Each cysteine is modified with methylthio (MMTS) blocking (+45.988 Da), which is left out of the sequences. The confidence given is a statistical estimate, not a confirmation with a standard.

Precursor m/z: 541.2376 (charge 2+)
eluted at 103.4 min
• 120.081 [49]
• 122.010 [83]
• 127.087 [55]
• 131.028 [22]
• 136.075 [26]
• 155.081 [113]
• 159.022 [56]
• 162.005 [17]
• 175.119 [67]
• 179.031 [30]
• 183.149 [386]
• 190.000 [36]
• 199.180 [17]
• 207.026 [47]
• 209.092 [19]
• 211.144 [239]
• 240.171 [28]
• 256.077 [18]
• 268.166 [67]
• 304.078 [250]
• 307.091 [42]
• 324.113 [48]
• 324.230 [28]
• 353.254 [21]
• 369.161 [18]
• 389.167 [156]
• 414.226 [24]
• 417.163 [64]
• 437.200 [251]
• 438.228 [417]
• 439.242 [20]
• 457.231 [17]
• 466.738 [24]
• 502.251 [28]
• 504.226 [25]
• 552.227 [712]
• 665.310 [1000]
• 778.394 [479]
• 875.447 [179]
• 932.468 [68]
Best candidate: CGPLIDLCR [99%]
Mods: only the fixed ones
Elemental formula: C43H76N12O12S4
Theoretical neutral mass: 1080.4588 Da
Bonds covered: 8 of 8
From protein: Threonine--tRNA ligase 1, cytoplasmic (Tars1, Q5XHY5)
Protein positions: 226-234
Species: Rattus norvegicus
Observed mass: 1080.461 Da
Ion assignments: y1 +R (175.119); y2 +C (324.113); y3 +L (437.200); y4 +D (552.227); y5 +I (665.310); y6 +L (778.394); y7 +P (875.447); y7++ (438.228); y8 +G (932.468); y8++ (466.738); b2 +CG (207.026); b3 +P (304.078); b4 +L (417.163); y2-NH3 (307.091); a1 (122.010); a2 (179.031); a4 (389.167); internal GP-CO (127.087); internal GP (155.081); internal PL-CO (183.149); internal PL (211.144); internal GPL (268.166); internal PLI (324.230)

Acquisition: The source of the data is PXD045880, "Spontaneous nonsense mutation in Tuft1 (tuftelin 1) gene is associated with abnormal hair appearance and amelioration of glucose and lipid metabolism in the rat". The sample was sourced from Rattus norvegicus. Sample details: strain: BXH6 recombinant inbred; material: liver; genotype: Tuft1 nonsense mutant. Proteins were cut into peptides with trypsin. MS instrument: Orbitrap Exploris 480 | fragmentation: HCD.